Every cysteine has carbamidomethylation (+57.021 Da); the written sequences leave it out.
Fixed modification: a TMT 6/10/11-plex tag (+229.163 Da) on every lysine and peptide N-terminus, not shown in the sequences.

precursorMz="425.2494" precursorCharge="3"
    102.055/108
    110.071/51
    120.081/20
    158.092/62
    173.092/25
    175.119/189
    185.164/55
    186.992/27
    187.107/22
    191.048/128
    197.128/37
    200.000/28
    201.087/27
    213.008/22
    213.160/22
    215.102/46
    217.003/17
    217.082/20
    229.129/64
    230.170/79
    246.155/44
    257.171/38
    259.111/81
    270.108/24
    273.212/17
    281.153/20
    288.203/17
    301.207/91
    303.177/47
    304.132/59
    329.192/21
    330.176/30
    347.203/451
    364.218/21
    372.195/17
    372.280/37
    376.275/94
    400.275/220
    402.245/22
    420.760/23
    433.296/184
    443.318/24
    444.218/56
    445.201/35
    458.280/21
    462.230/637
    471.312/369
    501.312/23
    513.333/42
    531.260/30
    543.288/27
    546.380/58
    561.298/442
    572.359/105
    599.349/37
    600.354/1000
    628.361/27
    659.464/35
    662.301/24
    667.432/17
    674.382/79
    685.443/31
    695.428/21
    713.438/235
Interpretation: AVAEIVDTAR
Chance of being right: 0.99
Modified residues: only the fixed ones
Formula: C52[13C]4H97N14[15N]O18
Monoisotopic mass: 1272.7241 Da
Mass error: +1.8 ppm
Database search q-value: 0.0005
Protein match: Small ribosomal subunit protein uS10 (rpsJ, A0A6P1ZH05)
Position in protein: 22-31
Organism: Oceanidesulfovibrio marinus
Precursor neutral mass: 1272.726 Da
Fragment assignments: 175.12 y1; 246.16 y2; 347.20 y3; 462.23 y4; 561.30 y5; 281.15 y5 2+; 674.38 y6; 301.21 b1; 400.28 b2; 471.31 b3; 600.35 b4; 713.44 b5; 158.09 y1-NH3; 229.13 y2-NH3; 329.19 y3-H2O; 330.18 y3-NH3; 444.22 y4-H2O; 445.20 y4-NH3; 543.29 y5-H2O; 695.43 b5-H2O; 273.21 a1; 372.28 a2; 443.32 a3; 572.36 a4; 685.44 a5; 173.09 int TA; 185.16 int IV-CO; 187.11 int VD-CO; 201.09 int AE; 213.16 int IV; 215.10 int VD; 217.08 int DT; 102.06 imm(E); 230.17 intact tag

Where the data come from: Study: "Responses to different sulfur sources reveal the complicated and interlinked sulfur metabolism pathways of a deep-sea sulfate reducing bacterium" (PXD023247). organism=Oceanidesulfovibrio marinus. Experimental condition: run type: fraction series; strain: CS1; material: cells. Digested with trypsin. Run on Q Exactive Plus, fragmented with HCD.